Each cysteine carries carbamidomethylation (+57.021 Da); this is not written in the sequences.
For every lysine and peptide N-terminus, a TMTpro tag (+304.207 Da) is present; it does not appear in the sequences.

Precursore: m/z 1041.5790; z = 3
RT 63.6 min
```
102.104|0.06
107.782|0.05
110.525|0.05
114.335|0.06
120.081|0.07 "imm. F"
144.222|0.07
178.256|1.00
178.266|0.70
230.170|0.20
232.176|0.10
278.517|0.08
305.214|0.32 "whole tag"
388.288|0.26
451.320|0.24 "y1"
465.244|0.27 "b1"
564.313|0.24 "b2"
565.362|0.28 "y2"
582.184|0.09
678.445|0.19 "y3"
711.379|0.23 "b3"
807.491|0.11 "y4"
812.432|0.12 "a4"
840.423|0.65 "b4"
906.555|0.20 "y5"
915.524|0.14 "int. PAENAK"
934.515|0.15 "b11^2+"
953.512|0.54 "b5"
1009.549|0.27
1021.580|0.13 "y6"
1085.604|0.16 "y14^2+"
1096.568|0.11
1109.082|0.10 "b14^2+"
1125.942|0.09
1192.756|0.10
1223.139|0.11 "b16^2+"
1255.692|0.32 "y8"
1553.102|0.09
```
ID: CVFELPAENAKPHDVEINK
Confidence: 99%
Alternative assignments: none in contention
PTMs: only the fixed ones | Elemental formula: C121[13C]21H227N29[15N]6O40S | Error: +3.2 ppm | Matched intensity: 58% | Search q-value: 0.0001 | Protein match: Vesicle-associated membrane protein-associated protein B (Vapb, Q9QY76) | Protein's organism: Mus musculus

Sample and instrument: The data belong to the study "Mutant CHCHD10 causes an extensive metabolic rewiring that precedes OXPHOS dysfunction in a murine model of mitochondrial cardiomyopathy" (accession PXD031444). The sample was prepared from Mus musculus. Recorded for this sample: material: heart. The digest was prepared with trypsin. Instrument = Orbitrap Fusion Lumos; fragmentation = HCD.